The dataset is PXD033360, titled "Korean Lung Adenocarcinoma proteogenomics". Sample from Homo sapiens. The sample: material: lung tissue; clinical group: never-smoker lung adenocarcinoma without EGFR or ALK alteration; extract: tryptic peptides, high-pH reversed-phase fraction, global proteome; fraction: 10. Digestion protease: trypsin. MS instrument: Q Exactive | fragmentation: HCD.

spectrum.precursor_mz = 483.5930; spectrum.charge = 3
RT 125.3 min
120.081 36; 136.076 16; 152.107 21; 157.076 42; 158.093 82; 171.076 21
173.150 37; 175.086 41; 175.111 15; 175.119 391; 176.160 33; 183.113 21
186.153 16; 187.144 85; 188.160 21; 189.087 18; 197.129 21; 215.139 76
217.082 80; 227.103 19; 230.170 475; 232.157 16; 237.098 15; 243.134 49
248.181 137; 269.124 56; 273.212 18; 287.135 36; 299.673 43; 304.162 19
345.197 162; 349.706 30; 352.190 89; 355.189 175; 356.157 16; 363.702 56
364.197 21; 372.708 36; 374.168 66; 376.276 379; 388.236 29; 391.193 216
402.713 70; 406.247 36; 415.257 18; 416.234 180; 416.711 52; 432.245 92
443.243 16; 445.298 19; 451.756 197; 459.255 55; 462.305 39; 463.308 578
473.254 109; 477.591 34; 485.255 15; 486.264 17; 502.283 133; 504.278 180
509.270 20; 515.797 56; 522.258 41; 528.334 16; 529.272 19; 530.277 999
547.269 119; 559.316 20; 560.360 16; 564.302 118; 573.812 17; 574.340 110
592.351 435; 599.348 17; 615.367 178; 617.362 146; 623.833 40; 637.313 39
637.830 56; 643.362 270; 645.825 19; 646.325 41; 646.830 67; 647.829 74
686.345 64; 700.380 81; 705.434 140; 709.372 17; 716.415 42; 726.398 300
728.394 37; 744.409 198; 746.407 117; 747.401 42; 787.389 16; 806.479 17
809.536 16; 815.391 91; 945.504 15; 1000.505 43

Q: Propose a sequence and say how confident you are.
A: [TMT6plex]-W[Oxidation]DRELISER
Posterior probability: 90%

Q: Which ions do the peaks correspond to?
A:
* 158.093 = y1-NH3
* 175.119 = y1
* 230.170 = intact tag
* 287.135 = y2-NH3
* 304.162 = y2
* 352.190 = b3++
* 374.168 = y3-NH3
* 391.193 = y3
* 416.711 = b4++
* 432.245 = b1
* 443.243 = y7-NH3++
* 451.756 = y7++
* 473.254 = b5++
* 477.591 = parent-H2O+++
* 486.264 = y4-H2O
* 504.278 = y4
* 509.270 = y8++
* 547.269 = b2
* 564.302 = b7-H2O++
* 599.348 = y5-H2O
* 617.362 = y5
* 637.830 = b8++
* 686.345 = b3-NH3
* 728.394 = y6-H2O
* 746.407 = y6
* 815.391 = b4-NH3
* 945.504 = b5
* 1000.505 = y8-NH3